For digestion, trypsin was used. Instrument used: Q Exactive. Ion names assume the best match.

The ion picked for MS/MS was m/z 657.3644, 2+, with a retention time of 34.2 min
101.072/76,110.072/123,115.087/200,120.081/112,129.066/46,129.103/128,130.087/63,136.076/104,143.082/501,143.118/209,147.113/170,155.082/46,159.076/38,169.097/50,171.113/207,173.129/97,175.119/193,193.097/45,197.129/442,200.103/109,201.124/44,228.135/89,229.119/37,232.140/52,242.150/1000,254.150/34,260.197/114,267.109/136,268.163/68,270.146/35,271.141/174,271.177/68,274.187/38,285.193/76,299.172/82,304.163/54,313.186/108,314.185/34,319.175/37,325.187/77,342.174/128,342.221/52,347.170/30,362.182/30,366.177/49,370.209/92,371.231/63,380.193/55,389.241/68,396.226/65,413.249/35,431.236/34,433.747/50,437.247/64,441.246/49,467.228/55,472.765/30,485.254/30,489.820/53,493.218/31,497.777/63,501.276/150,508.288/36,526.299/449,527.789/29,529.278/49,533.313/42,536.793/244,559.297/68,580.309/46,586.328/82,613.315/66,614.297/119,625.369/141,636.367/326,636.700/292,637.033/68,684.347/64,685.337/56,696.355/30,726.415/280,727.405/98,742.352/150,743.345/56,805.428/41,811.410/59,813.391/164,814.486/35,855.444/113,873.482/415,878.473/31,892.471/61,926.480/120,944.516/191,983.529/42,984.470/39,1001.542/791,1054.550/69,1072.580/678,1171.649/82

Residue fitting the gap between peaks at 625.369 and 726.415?
The gap amounts to 101.046; the matching residue is threonine (T) at residue mass 101.048.

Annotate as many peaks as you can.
[(101.072, "int AG-CO"), (110.072, "immonium H"), (115.087, "a2"), (120.081, "immonium F"), (129.066, "int AG"), (129.103, "y1-H2O"), (130.087, "y1-NH3"), (143.082, "b2"), (143.118, "int AV-CO"), (147.113, "y1"), (171.113, "int AV"), (173.129, "int TV-CO"), (200.103, "int AGA"), (201.124, "int TV"), (228.135, "int VAG"), (242.150, "b3"), (260.197, "y2"), (267.109, "int HE"), (285.193, "a4"), (299.172, "int AVAG"), (313.186, "b4"), (347.170, "int AGAF"), (362.182, "int HEL-H2O"), (366.177, "int VHE"), (370.209, "b5"), (371.231, "y3-H2O"), (380.193, "int HEL"), (389.241, "y3"), (413.249, "a6"), (437.247, "y7++"), (441.246, "b6"), (467.228, "int TVHE"), (472.765, "y8++"), (485.254, "int FTVH"), (501.276, "y9++"), (508.288, "y4-H2O"), (526.299, "y4"), (527.789, "y10-H2O++"), (536.793, "y10++"), (586.328, "y11++"), (625.369, "y5"), (726.415, "y6"), (873.482, "y7"), (944.516, "y8"), (983.529, "y9-H2O"), (1001.542, "y9"), (1072.580, "y10"), (1171.649, "y11")]

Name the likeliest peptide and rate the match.
AAVAGAFTVHELK (0.99)

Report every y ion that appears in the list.
y1, y2, y3, y4, y5, y6, y7, y8, y9, y10 and y11.

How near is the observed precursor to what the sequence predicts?
Theoretical m/z 657.3642; mass error +0.2 ppm.

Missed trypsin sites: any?
None.

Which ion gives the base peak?
At m/z 242.150: b3, corresponding to the first 3 residues (AAV), charge 1+.